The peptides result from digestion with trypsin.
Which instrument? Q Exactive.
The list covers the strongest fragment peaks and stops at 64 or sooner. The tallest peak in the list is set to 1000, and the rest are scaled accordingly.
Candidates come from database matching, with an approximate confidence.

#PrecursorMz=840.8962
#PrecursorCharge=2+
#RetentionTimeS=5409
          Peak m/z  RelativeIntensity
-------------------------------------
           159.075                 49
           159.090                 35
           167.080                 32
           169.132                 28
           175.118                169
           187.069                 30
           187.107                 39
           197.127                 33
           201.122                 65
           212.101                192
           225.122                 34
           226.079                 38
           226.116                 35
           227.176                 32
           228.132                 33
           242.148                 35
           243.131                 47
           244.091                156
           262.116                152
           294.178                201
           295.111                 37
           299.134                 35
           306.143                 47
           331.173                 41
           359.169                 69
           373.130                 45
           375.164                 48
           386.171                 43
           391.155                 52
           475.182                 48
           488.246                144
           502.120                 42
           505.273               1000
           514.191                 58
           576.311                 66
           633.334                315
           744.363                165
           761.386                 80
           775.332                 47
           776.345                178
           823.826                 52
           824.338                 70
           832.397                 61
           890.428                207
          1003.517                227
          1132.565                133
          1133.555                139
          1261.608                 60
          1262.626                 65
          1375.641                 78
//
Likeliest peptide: SAFNEELEQGAPNFK 0.99
Chemical formula: C74H109N19O26
Precursor error: -0.8 ppm
Residues the ladder does not order: S1-A2, P12-N13, F14-K15
Explained peaks:
- y2, 294.178
- y4, 505.273
- y5, 576.311
- y6, 633.334
- y7, 761.386
- y8, 890.428
- y9, 1003.517
- y10, 1132.565
- y11, 1261.608
- y12, 1375.641
- b2, 159.075
- b3, 306.143
- y4-NH3, 488.246
- y7-NH3, 744.363
- internal PN, 212.101
- internal EL-H2O, 225.122
- internal NE-H2O, 226.079
- internal GAP, 226.116
- internal EL, 243.131
- internal NE, 244.091
- internal FN, 262.116
- internal PNF, 359.169
- internal NEE, 373.130